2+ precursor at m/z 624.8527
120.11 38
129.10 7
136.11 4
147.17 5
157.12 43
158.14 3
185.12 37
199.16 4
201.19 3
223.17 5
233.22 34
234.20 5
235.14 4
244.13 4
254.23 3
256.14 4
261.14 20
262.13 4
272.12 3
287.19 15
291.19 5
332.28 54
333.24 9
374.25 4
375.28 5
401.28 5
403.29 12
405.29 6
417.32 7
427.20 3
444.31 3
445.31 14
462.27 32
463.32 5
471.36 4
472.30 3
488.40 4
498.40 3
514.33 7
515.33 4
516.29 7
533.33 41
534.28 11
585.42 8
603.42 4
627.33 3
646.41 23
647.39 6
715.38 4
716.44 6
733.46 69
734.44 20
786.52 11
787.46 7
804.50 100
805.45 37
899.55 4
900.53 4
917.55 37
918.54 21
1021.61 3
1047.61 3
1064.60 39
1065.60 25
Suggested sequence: AIFLASLAGNGSK (very strong)
Modified residues: none
Molecular formula: C56H93N15O17
Calculated monoisotopic mass: 1247.6874 Da
Precursor mass error: +2.8 ppm
Matched intensity: 79%
From protein: 3-phosphoshikimate 1-carboxyvinyltransferase (aroA, A9A231)
Location: 26-38
Taxon: Nitrosopumilus maritimus
Measured neutral mass: 1247.691 Da
Residues whose order the peaks leave open: A1-I2
Identified fragments: 147.17 y1, 234.20 y2, 291.19 y3, 405.29 y4, 462.27 y5, 533.33 y6, 646.41 y7, 733.46 y8, 804.50 y9, 917.55 y10, 1064.60 y11, 185.12 b2, 332.28 b3, 445.31 b4, 603.42 b6, 129.10 y1-H2O, 444.31 y5-H2O, 715.38 y8-H2O, 786.52 y9-H2O, 899.55 y10-H2O, 900.53 y10-NH3, 1047.61 y11-NH3, 498.40 b5-H2O, 585.42 b6-H2O, 157.12 a2, 417.32 a4, 488.40 a5, 120.11 Imm-F, 463.32 y5 13C, 534.28 y6 13C, 647.39 y7 13C, 734.44 y8 13C, 805.45 y9 13C, 918.54 y10 13C, 1065.60 y11 13C

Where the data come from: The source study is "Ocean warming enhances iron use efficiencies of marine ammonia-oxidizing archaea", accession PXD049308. Sample source (organism): Nitrosopumilus maritimus SCM1. The study asks how growth temperature and iron availability interact to shape iron requirements and iron use efficiency in the marine ammonia-oxidizing archaeon Nitrosopumilus maritimus SCM1. Cultures were grown at 23, 27 and 32 °C under low-iron (250 nM) and high-iron (1.25 µM) conditions, and whole-cell proteomes were compared. Sample details: strain: SCM1; material: whole cells; medium: trace metal clean medium with 1 mM ammonia. The protease here was trypsin. Instrument = Orbitrap Fusion. The fragment scans are low resolution (about ±0.5 m/z).